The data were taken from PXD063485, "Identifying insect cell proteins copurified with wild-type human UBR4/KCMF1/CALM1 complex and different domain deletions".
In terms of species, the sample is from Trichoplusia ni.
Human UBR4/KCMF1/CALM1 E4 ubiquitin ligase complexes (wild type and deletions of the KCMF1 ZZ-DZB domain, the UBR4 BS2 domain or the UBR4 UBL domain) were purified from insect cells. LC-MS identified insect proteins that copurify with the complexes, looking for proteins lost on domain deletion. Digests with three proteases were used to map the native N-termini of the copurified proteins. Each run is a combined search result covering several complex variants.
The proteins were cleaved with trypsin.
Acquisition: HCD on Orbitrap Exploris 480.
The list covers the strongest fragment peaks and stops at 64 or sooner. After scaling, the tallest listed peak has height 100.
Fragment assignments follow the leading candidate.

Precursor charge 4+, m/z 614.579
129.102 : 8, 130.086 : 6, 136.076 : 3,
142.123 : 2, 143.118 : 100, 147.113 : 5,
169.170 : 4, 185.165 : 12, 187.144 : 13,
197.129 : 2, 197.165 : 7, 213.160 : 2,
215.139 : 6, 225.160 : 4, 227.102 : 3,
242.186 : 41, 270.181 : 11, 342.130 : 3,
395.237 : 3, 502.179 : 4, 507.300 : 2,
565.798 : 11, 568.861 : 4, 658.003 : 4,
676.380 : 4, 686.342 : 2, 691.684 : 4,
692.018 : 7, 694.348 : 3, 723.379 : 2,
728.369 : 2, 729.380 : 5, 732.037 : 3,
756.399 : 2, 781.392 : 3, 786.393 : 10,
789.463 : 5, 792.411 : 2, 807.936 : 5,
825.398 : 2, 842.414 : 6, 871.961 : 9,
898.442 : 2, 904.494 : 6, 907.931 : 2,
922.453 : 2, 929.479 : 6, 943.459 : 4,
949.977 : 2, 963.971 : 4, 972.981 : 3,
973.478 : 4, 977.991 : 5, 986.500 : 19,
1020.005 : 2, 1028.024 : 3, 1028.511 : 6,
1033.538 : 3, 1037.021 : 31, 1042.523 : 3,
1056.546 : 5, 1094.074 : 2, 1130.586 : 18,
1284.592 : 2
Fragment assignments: 147.113 y(1) +K; 676.380 y(5); 789.463 y(6) +I; 395.237 y(6)++; 904.494 y(7) +D; 1033.538 y(8) +E; 1130.586 y(9) +P; 565.798 y(9)++; 807.936 y(13)++; 871.961 y(14)++ +Q; 929.479 y(15)++ +D; 986.500 y(16)++ +N; 658.003 y(16)+++; 1037.021 y(17)++ +T; 691.684 y(17)+++; 729.380 y(18)+++ +I; 270.181 b(2) +[Carbamidomethyl]-IV; 129.102 y(1)-H2O; 130.086 y(1)-NH3; 977.991 y(16)-NH3++; 1028.024 y(17)-H2O++; 1028.511 y(17)-NH3++; 143.118 a(1); 242.186 a(2); 185.165 VI-CO internal; 187.144 IT-CO internal; 197.129 IT-H2O internal; 213.160 VI internal; 215.139 IT internal; 227.102 PE internal; 342.130 PED internal; 692.018 y(17)+++ isotope
Interpretation: [Carbamidomethyl]-IVITNDQNRLTPEDIERMIK
Confidence: likely, 70%